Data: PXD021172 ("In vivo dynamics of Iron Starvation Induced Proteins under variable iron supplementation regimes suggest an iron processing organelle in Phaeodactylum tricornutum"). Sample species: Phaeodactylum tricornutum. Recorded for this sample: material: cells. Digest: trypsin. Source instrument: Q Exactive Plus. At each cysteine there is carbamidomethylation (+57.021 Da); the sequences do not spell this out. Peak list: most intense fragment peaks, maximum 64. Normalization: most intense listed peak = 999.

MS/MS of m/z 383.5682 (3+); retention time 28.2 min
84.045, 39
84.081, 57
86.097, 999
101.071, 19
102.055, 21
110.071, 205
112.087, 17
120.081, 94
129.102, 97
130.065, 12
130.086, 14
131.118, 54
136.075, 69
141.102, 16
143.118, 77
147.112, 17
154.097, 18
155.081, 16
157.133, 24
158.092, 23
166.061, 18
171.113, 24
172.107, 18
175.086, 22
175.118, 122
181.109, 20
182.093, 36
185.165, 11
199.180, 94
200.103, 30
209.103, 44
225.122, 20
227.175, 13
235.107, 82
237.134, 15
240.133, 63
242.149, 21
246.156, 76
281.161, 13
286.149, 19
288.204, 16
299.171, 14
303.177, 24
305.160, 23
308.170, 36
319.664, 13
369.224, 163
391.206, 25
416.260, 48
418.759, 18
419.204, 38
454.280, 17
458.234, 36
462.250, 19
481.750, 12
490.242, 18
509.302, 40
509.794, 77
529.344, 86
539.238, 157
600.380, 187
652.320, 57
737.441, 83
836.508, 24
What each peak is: 175.118 -> y1 +R; 303.177 -> y2 +Q; 416.260 -> y3 +L; 529.344 -> y4 +L; 600.380 -> y5 +A; 737.441 -> y6 +H; 369.224 -> y6(2+); 836.508 -> y7 +V; 418.759 -> y7(2+); 454.280 -> y8(2+) +A; 242.149 -> b2 +IQ; 158.092 -> y1-17; 286.149 -> y2-17; 509.794 -> y9-17(2+); 225.122 -> b2-17; 143.118 -> internal AV-28; 171.113 -> internal AV; 172.107 -> internal QA-28; 181.109 -> internal HA-28; 199.180 -> internal LL-28; 200.103 -> internal QA; 209.103 -> internal HA; 227.175 -> internal LL; 237.134 -> internal VH; 299.171 -> internal QAV; 308.170 -> internal AVH; 84.045 -> Q-17 immonium; 86.097 -> L/I immonium; 101.071 -> Q immonium; 110.071 -> H immonium; 112.087 -> R-17 immonium
Proposed peptide: IQAVHALLQR
Confidence: 99%
Elemental formula: C51H89N17O13
Error: +0.2 ppm
Share of listed intensity explained: 67%
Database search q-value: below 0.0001
Source protein: Uncharacterized protein (PHATRDRAFT_49647, B7GBB7)